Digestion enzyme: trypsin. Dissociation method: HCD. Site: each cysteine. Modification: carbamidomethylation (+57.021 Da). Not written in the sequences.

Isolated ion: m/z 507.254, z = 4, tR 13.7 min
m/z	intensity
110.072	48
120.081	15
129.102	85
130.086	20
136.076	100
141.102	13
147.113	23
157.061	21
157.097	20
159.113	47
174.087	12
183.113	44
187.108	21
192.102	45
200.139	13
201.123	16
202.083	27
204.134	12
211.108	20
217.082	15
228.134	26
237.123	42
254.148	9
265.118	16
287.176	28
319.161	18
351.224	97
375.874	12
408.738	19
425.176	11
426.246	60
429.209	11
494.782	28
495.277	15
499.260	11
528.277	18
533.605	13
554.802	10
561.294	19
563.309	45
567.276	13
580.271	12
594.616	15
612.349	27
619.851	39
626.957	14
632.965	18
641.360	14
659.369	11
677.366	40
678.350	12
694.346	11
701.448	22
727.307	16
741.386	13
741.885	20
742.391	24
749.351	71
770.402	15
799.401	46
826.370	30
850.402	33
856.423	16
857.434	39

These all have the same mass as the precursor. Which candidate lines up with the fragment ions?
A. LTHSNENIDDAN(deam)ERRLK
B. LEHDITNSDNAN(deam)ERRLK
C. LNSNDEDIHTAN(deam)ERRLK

C

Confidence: 99%
Peaks accounted for: 110.07 is immonium H; 129.10 is y1-18; 130.09 is y1-17; 147.11 is y1; 200.14 is a2; 211.11 is b2-17; 228.13 is b2; 351.22 is y5^2; 375.87 is y9^3; 408.74 is y6^2; 425.18 is internal-HTAN(deam); 429.21 is b4; 494.78 is y8^2; 554.80 is y9-17^2; 563.31 is y9^2; 619.85 is y10^2; 677.37 is y11^2; 701.45 is y5; 741.89 is y12^2; 742.39 is y12^2 iso1; 799.40 is y13^2; 856.42 is y14^2